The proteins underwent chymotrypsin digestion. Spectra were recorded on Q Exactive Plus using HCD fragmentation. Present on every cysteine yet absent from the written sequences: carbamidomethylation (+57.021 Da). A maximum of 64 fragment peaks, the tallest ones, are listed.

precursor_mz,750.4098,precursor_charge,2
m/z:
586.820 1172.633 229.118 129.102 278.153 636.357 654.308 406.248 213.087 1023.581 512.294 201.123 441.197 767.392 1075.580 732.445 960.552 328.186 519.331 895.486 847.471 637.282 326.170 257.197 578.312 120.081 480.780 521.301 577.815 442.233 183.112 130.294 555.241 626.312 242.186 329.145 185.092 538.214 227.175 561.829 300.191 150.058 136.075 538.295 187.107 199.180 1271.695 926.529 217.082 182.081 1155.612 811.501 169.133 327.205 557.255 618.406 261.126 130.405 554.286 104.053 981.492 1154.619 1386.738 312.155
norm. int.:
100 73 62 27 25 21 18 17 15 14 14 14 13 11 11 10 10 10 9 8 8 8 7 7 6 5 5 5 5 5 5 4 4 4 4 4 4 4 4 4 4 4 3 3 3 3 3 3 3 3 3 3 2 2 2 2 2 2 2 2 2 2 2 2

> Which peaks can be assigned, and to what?
m/z 150.058: y1
m/z 278.153: y2
m/z 406.248: y3
m/z 519.331: y4
m/z 732.445: y6
m/z 847.471: y7
m/z 960.552: y8
m/z 480.780: y8²⁺
m/z 1075.580: y9
m/z 538.295: y9²⁺
m/z 1172.633: y10
m/z 586.820: y10²⁺
m/z 1271.695: y11
m/z 636.357: y11²⁺
m/z 1386.738: y12
m/z 229.118: b2
m/z 328.186: b3
m/z 981.492: b9
m/z 261.126: y2-NH3
m/z 1154.619: y10-H2O
m/z 1155.612: y10-NH3
m/z 577.815: y10-H2O²⁺
m/z 578.312: y10-NH3²⁺
m/z 201.123: a2
m/z 300.191: a3
m/z 185.092: internal-PD-CO
m/z 213.087: internal-PD
m/z 242.186: internal-IK
m/z 257.197: internal-KK
m/z 312.155: internal-DVP
m/z 326.170: internal-PDL
m/z 327.205: internal-NVI
m/z 329.145: internal-DNV
m/z 441.197: internal-PDLD
m/z 555.241: internal-PDLDN
m/z 654.308: internal-PDLDNV
m/z 104.053: Imm-M

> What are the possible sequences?
LDVPDLDNVIKKM [high, 99%]